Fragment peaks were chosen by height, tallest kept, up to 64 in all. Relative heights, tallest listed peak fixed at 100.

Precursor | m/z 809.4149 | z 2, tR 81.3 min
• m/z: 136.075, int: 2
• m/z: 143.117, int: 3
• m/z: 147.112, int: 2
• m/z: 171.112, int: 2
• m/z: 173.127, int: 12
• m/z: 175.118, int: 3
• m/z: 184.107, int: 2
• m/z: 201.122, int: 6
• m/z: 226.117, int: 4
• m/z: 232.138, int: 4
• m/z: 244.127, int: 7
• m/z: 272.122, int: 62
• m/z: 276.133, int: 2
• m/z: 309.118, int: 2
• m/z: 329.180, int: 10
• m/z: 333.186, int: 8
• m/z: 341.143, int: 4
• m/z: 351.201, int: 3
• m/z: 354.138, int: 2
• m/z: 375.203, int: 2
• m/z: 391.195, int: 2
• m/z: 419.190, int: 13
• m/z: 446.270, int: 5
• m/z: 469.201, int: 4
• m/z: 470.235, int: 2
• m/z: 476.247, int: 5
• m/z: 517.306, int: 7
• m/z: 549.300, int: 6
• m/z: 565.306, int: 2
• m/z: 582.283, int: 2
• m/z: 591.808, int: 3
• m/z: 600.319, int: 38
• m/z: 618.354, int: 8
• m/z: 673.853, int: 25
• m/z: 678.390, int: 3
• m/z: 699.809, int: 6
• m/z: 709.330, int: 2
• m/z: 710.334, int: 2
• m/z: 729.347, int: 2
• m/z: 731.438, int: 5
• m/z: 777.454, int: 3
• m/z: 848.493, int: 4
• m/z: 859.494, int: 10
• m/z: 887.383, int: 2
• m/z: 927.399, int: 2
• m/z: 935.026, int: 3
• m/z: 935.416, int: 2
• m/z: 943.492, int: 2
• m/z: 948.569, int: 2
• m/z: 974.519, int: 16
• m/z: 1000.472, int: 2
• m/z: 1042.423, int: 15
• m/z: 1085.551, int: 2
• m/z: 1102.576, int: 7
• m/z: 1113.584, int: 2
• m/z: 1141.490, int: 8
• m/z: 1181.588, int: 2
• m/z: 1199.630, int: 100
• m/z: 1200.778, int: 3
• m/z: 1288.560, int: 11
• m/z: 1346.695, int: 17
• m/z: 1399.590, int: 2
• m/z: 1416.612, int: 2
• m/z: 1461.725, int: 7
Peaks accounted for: {"y1": 175.118, "int. PQ": 226.117, "y2": 232.138, "a2": 244.127, "b2": 272.122, "y3": 333.186, "int. PQD": 341.143, "a3": 391.195, "b3": 419.190, "y4": 446.270, "int. PQDQ": 469.201, "y5": 517.306, "int. PQDQL": 582.283, "y11-NH3^2": 591.808, "y11^2": 600.319, "y6": 618.354, "y12^2": 673.853, "y7": 731.438, "y8": 859.494, "b7": 887.383, "y9": 974.519, "b8": 1000.472, "y10-NH3": 1085.551, "y10": 1102.576, "y11": 1199.630, "y12": 1346.695, "y13": 1461.725}
Proposed peptide: [Carbamidomethyl]-VDFPQDQLTALTGR (prob. 85%)
Formula: C70H112N20O24; Error: -0.4 ppm; Matched intensity: 72%; Source protein: Malate dehydrogenase, mitochondrial (MDH2, P40926); Residues: 216-229

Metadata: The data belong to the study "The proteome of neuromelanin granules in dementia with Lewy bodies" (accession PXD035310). The sample material stems from Homo sapiens. Protein cleavage by trypsin. Acquisition: HCD on Orbitrap Fusion Lumos.